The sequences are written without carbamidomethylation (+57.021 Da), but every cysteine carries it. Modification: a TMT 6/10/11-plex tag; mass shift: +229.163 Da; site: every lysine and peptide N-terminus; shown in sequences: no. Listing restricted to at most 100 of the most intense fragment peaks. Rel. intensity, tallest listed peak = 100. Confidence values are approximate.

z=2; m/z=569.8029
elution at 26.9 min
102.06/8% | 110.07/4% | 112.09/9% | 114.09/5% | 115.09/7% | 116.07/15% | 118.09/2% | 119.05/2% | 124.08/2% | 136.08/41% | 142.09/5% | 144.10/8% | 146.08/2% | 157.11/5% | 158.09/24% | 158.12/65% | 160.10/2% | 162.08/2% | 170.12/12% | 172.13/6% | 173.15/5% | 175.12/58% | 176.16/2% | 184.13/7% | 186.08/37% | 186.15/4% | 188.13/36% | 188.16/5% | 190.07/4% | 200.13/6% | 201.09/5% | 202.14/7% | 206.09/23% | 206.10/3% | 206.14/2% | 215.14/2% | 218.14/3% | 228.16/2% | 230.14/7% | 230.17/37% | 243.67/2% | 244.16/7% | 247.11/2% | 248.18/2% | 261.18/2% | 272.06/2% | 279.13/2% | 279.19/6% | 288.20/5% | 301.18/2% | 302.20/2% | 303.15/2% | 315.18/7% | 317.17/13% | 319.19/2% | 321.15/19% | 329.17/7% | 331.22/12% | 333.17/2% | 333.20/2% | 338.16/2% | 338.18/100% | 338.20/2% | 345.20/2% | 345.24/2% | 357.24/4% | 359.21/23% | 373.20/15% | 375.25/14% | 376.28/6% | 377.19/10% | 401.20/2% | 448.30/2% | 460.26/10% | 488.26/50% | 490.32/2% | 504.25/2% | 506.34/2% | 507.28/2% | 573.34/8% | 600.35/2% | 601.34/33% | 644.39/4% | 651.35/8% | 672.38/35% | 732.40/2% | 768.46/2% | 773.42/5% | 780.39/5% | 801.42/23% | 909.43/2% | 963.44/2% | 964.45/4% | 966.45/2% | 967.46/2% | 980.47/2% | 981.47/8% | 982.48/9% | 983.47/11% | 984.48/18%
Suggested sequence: EEIAEYR
Estimated confidence: firm
Mods: only the fixed ones
Formula: C47[13C]4H80N11[15N]O17
Calculated monoisotopic mass: 1137.5869 Da
Precursor error: +3.8 ppm
Intensity explained: 53%
Bond coverage: 6 of 6
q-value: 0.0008
Source protein: Neurofilament medium polypeptide (Nefm, P08553)
Species: Mus musculus
Observed mass: 1137.591 Da
Assigned peaks:
imm. E 102.06
imm. R-NH3 112.09
imm. Y 136.08
y1-H2O 157.11
y1-NH3 158.09
y1 175.12
int. AE 201.09
whole tag 230.17
y5-H2O(2+) 317.17
y2-NH3 321.15
a1 331.22
y2 338.18
b1 359.21
a2 460.26
b2 488.26
a3 573.34
b3 601.34
a4 644.39
y5 651.35
b4 672.38
a5 773.42
y6 780.39
b5 801.42

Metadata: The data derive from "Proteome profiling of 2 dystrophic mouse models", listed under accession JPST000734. Taxonomy: Mus musculus. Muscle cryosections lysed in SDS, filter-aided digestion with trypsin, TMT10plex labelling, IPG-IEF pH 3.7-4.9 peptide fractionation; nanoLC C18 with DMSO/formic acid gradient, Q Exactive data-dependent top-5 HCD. Recorded for this sample: strain: C57BL/6 background; material: tibialis anterior muscle; health: mixed: healthy and Duchenne muscular dystrophy models; time: 80 weeks of age; multiplexed genotypes: wild type, mdx, mdx52 (3 mice each); fraction: IEF fraction 29. Protease for the digest: trypsin. The mass spectrometer used was Q Exactive, with HCD as the fragmentation method.